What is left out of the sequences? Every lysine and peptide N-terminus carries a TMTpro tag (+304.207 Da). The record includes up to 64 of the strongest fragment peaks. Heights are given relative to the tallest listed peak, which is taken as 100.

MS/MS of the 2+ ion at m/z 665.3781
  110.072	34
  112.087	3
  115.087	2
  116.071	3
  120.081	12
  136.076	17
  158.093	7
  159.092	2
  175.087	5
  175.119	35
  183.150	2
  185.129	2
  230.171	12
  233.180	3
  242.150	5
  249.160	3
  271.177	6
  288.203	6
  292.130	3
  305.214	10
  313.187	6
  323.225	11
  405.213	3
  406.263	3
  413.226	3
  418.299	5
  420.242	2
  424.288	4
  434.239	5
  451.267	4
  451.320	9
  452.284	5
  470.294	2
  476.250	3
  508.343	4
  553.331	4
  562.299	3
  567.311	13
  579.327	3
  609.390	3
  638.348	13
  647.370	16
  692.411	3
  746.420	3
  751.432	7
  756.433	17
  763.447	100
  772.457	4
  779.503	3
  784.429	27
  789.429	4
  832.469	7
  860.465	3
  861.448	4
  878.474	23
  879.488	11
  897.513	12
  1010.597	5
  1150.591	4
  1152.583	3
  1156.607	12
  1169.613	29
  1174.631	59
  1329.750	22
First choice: FN[Deamidated]ALQYLR, 99%
Molecular formula: C56[13C]7H97N13[15N]2O16; Monoisotopic mass: 1328.7413 Da; Precursor mass error: +0.2 ppm; Explained intensity: 52%; Backbone bonds with an ion: 7 of 7; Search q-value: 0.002; Measured neutral mass: 1328.742 Da
Identified fragments:
  110.072	34 <n/a>
  112.087	3 <immonium R-NH3>
  115.087	2 <n/a>
  116.071	3 <n/a>
  120.081	12 <immonium F>
  136.076	17 <immonium Y>
  158.093	7 <y1-NH3>
  159.092	2 <n/a>
  175.087	5 <n/a>
  175.119	35 <y1>
  183.150	2 <n/a>
  185.129	2 <int. AL>
  230.171	12 <n/a>
  233.180	3 <n/a>
  242.150	5 <int. LQ>
  249.160	3 <n/a>
  271.177	6 <y2-NH3>
  288.203	6 <y2>
  292.130	3 <int. QY>
  305.214	10 <tag ion>
  313.187	6 <int. ALQ>
  323.225	11 <n/a>
  405.213	3 <int. LQY>
  406.263	3 <n/a>
  413.226	3 <n/a>
  418.299	5 <n/a>
  420.242	2 <n/a>
  424.288	4 <a1>
  434.239	5 <y3-NH3>
  451.267	4 <y3>
  451.320	9 <n/a>
  452.284	5 <b1>
  470.294	2 <n/a>
  476.250	3 <int. ALQY>
  508.343	4 <n/a>
  553.331	4 <n/a>
  562.299	3 <y4-NH3>
  567.311	13 <b2>
  579.327	3 <y4>
  609.390	3 <n/a>
  638.348	13 <b3>
  647.370	16 <n/a>
  692.411	3 <y5>
  746.420	3 <y6-NH3>
  751.432	7 <b4>
  756.433	17 <n/a>
  763.447	100 <y6>
  772.457	4 <n/a>
  779.503	3 <n/a>
  784.429	27 <n/a>
  789.429	4 <n/a>
  832.469	7 <n/a>
  860.465	3 <n/a>
  861.448	4 <y7-NH3>
  878.474	23 <y7>
  879.488	11 <b5>
  897.513	12 <n/a>
  1010.597	5 <n/a>
  1150.591	4 <n/a>
  1152.583	3 <n/a>
  1156.607	12 <n/a>
  1169.613	29 <n/a>
  1174.631	59 <n/a>
  1329.750	22 <precursor>

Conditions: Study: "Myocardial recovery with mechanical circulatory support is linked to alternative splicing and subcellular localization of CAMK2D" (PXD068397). Sample organism: Homo sapiens. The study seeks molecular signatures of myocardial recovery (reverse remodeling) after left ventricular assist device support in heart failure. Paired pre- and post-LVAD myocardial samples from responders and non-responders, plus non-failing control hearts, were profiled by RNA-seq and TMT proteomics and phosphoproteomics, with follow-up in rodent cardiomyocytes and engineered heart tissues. Protein digestion was performed with trypsin. The instrument was Q Exactive HF-X. Fragment peaks have been charge-reduced to 1+ wherever their charge could be determined.